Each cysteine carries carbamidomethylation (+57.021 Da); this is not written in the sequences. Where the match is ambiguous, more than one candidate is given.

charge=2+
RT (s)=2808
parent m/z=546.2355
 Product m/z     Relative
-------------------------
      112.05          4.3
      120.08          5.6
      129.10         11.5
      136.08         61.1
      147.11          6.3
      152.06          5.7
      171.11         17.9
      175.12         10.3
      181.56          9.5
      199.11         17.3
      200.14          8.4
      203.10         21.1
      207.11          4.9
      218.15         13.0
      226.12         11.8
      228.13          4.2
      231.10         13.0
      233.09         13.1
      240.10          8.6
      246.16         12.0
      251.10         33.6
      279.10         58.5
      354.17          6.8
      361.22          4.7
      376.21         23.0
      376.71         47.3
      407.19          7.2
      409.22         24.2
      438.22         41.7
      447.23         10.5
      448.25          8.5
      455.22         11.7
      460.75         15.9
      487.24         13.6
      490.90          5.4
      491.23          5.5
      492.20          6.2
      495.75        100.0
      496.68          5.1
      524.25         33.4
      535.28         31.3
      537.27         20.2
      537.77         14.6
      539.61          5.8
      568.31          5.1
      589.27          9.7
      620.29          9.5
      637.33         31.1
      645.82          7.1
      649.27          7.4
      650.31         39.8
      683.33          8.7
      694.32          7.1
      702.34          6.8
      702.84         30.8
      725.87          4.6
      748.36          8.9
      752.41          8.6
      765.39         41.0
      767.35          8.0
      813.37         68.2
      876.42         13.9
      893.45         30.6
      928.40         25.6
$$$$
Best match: YDYDSSSVR
Confidence in the match: 0.99
Modifications: none
Formula: C46H66N12O19
Precursor error: -0.2 ppm
Share of listed intensity explained: 30%
Bonds covered: 7 of 8
Organism: Mus musculus
Neutral mass: 1090.456 Da
Ions assigned: 136.08 immonium Y, 175.12 y1, 251.10 a2, 279.10 b2, 361.22 y3, 407.19 y7++, 448.25 y4, 535.28 y5, 650.31 y6, 813.37 y7, 928.40 y8

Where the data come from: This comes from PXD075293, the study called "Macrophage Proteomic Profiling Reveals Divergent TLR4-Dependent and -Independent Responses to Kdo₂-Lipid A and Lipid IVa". Species: Mus musculus. Immortalized mouse bone-marrow-derived macrophages were stimulated with hexa-acylated Kdo2-lipid A or tetra-acylated lipid IVa extracellularly, by transfection, or by Pam3CSK4 priming followed by transfection (non-canonical inflammasome stimulation), and profiled by label-free proteomics. These runs are a pilot comparing acyloxyacyl hydrolase (AOAH) knockout and wild-type macrophages under double stimulation with Kdo2-lipid A. Enzymatic digestion was performed using trypsin. Instrument: LTQ Orbitrap Elite (fragmentation by HCD).